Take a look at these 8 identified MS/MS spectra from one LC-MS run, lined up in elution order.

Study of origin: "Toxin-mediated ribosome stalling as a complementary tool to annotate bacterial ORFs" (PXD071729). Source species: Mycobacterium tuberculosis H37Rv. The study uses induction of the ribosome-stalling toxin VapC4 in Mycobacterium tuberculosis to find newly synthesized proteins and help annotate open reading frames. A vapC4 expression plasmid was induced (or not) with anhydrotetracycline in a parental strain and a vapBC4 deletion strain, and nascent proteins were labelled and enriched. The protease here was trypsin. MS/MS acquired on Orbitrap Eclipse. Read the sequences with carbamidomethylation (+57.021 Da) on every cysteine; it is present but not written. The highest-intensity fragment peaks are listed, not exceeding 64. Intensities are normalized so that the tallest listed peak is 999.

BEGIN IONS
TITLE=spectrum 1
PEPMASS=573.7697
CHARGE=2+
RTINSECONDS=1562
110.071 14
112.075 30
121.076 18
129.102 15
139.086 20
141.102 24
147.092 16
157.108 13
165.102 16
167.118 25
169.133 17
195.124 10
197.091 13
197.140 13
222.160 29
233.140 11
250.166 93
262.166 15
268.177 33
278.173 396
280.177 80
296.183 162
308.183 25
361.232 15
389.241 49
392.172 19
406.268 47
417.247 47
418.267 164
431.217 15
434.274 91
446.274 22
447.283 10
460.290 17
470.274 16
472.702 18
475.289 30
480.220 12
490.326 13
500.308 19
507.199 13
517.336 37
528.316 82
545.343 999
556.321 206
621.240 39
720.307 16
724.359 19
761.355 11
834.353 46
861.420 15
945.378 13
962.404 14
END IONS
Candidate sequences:
- LAQNVNDCGR: fairly confident, 90%
Cleavages seen: 6 of 9 | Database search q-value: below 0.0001 | Species: Mycobacterium tuberculosis
Assignments: 157.108 y1-H2O, 167.118 b2-H2O, 392.172 y3, 472.702 y8-H2O^2+, 507.199 y4, 621.240 y5, 720.307 y6, 834.353 y7, 945.378 y8-NH3, 962.404 y8

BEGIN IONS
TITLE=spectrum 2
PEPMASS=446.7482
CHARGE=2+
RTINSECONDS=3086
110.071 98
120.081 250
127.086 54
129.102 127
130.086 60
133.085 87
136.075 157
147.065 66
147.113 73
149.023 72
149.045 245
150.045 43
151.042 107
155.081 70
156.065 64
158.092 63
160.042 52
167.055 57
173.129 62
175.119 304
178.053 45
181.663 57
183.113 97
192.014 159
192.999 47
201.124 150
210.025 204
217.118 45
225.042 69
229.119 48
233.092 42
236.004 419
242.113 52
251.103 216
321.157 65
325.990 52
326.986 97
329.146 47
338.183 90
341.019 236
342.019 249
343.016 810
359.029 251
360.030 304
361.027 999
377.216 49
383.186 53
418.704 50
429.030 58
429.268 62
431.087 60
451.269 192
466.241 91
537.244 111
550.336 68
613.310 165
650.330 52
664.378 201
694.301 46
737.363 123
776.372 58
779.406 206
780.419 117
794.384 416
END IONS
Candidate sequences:
- LDNVIYR: confident, 99%
Cleavages seen: 6 of 6 | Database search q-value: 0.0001 | Species: Mycobacterium tuberculosis
Assignments: 136.075 imm(Y), 158.092 y1-NH3, 175.119 y1, 201.124 a2, 229.119 b2, 321.157 y2-NH3, 338.183 y2, 451.269 y3, 550.336 y4, 664.378 y5, 779.406 y6

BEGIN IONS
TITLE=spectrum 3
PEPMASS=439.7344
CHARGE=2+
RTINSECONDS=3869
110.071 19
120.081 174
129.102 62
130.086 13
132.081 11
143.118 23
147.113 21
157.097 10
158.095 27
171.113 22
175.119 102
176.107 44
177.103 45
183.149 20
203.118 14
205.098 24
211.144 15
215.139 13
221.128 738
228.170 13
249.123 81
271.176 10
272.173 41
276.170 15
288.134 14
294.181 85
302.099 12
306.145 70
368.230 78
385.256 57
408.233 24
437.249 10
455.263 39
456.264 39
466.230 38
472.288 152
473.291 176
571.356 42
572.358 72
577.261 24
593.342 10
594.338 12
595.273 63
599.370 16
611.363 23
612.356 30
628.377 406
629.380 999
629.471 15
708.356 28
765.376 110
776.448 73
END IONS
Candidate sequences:
- LGIEGDFK: fairly confident, 90%
Cleavages seen: 6 of 7 | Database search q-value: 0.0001 | Species: Mycobacterium tuberculosis
Assignments: 120.081 imm(F), 129.102 y1-H2O, 130.086 y1-NH3, 143.118 a2, 147.113 y1, 171.113 b2, 276.170 y2-H2O, 294.181 y2, 466.230 y4, 577.261 y5-H2O, 595.273 y5, 708.356 y6, 765.376 y7

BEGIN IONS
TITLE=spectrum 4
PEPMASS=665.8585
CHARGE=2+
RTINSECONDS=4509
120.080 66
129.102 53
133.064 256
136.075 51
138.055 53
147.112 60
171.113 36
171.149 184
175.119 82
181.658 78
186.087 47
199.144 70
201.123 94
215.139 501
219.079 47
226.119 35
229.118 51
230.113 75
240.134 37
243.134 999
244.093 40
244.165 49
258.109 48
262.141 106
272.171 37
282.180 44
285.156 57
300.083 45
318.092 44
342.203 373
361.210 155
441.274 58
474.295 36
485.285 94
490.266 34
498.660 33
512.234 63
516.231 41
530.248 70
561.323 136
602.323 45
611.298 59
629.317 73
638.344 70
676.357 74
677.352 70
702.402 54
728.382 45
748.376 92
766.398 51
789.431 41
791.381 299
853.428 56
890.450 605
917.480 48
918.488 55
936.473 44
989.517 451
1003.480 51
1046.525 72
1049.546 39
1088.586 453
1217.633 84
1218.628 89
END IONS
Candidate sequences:
- IEVVVDDSIVDK: confident, 99%
Cleavages seen: 11 of 11 | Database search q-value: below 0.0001 | Species: Mycobacterium tuberculosis
Assignments: 129.102 y1-H2O, 147.112 y1, 171.149 VV-CO internal, 199.144 VV internal, 201.123 SI internal, 215.139 a2, 229.118 EV internal, 243.134 b2, 262.141 y2, 300.083 DDS-H2O internal, 318.092 DDS internal, 342.203 b3, 361.210 y3, 441.274 b4, 474.295 y4, 561.323 y5, 676.357 y6, 791.381 y7, 890.450 y8, 989.517 y9, 1088.586 y10, 1217.633 y11, 1218.628 y11 isotope

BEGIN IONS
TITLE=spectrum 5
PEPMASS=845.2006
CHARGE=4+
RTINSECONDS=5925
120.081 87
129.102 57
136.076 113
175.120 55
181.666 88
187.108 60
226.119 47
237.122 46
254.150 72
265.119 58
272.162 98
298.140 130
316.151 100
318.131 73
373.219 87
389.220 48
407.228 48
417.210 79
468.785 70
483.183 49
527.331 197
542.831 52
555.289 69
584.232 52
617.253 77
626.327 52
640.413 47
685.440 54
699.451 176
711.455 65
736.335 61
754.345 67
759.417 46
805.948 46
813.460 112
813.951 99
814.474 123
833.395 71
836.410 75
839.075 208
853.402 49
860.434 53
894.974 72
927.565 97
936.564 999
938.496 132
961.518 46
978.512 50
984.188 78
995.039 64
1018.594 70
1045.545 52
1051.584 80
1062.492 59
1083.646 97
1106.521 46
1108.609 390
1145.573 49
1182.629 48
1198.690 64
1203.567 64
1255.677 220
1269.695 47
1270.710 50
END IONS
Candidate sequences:
- VSELPAGHGLNVNTLSYGDLAADGVIDPVKVTR: fairly confident, 90%
Cleavages seen: 15 of 32 | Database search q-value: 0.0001 | Species: Mycobacterium tuberculosis
Assignments: 136.076 imm(Y), 175.120 y1, 187.108 b2, 226.119 PAG internal, 272.162 y7^3+, 298.140 b3-H2O, 316.151 b3, 699.451 y6, 813.460 y16^2+, 814.474 y7, 894.974 y17^2+, 927.565 y8, 938.496 y18^2+, 961.518 b10, 995.039 y19^2+, 1045.545 y20^2+, 1083.646 y10, 1198.690 y11, 1269.695 y12

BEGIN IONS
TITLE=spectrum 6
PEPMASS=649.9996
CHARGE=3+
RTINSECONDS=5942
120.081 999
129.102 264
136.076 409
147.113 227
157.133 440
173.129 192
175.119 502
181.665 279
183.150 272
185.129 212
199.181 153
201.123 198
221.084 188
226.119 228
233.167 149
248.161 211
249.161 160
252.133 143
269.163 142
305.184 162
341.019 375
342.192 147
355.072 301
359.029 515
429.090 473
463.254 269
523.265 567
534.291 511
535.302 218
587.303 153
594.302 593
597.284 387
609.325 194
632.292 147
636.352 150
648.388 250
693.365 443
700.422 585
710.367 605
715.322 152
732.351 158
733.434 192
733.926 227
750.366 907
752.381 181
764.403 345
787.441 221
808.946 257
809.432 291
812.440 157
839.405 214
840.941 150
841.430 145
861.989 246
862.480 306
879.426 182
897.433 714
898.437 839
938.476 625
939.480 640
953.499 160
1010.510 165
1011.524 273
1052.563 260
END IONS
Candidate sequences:
- VTHCVLVELFTDAGTGTK: confident, 99%
Cleavages seen: 12 of 17 | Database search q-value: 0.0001 | Species: Mycobacterium tuberculosis
Assignments: 120.081 imm(F), 129.102 y1-H2O, 147.113 y1, 173.129 a2, 201.123 b2, 248.161 y2, 305.184 y3, 463.254 y5, 534.291 y6, 597.284 b5, 632.292 y7-NH3, 710.367 b6, 732.351 y8-H2O, 750.366 y8, 809.432 b7, 879.426 y9-H2O, 897.433 y9, 938.476 b8, 939.480 b8 isotope, 1010.510 y10

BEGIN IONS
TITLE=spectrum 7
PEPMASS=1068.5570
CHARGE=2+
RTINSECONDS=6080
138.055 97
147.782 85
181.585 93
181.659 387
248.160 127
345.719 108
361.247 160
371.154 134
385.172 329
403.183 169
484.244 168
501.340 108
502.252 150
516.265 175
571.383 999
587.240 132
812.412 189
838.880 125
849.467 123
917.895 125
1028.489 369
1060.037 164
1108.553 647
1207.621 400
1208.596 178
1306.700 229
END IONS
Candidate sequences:
- VDSSLLGGTVVGSDYDPLLTK: fairly confident, 90%
Cleavages seen: 8 of 20 | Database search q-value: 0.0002 | Species: Mycobacterium tuberculosis
Assignments: 248.160 y2, 361.247 y3, 371.154 b4-H2O, 403.183 DSSL internal, 484.244 b5-H2O, 502.252 b5, 571.383 y5, 812.412 b9-H2O, 849.467 y7, 1060.037 precursor-NH3^2+, 1108.553 y10, 1207.621 y11, 1306.700 y12

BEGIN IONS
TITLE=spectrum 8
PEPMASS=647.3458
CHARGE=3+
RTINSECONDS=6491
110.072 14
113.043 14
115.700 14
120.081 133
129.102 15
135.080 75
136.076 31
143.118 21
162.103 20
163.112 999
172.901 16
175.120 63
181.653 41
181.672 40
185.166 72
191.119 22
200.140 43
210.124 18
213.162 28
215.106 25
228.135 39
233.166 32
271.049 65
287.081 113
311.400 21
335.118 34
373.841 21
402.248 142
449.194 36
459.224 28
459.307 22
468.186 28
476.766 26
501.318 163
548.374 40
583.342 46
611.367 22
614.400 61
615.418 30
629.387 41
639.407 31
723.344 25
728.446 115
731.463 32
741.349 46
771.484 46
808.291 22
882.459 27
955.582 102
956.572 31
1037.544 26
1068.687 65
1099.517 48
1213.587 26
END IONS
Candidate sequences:
- VLGGPSDDPFGGLNLVGGLR: fairly confident, 90%
Cleavages seen: 9 of 19 | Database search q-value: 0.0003 | Species: Mycobacterium tuberculosis
Assignments: 120.081 imm(F), 175.120 y1, 185.166 a2, 213.162 b2, 228.135 LGG internal, 402.248 y4, 501.318 y5, 614.400 y6, 723.344 b8-H2O, 728.446 y7, 741.349 b8, 955.582 y10, 1099.517 b12